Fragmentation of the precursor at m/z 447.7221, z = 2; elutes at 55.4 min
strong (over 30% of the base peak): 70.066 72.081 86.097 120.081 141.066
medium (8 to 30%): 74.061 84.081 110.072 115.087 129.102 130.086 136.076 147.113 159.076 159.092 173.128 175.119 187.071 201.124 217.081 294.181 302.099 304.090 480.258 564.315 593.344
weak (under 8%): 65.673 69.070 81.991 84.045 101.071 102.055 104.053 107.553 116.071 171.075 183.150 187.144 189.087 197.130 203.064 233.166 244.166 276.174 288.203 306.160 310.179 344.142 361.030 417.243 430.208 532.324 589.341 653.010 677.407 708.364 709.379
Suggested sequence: ADDLWFK (confidence 0.99)
Modified residues: none; Chemical formula: C43H59N9O12; Theoretical neutral mass: 893.4283 Da; Error: +1.5 ppm; Intensity explained: 48%; Precursor neutral mass: 893.430 Da; Order not fixed by the main ion series: A1-D2
What each peak is: 86.097 [immonium L/I]; 120.081 [immonium F]; 147.113 [y1]; 159.076 [a2]; 294.181 [y2]; 187.071 [b2]; 159.092 [immonium W]; 84.081 [immonium K-NH3]; 129.102 [y1-H2O]; 480.258 [y3]; 130.086 [y1-NH3]; 302.099 [b3]; 593.344 [y4]; 708.364 [y5]; 344.142 [internal DDL]

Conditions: Organism: Maribacter sp. MAR_2009_72. Enzyme: trypsin. Acquisition details: instrument Q Exactive HF, fragmentation HCD.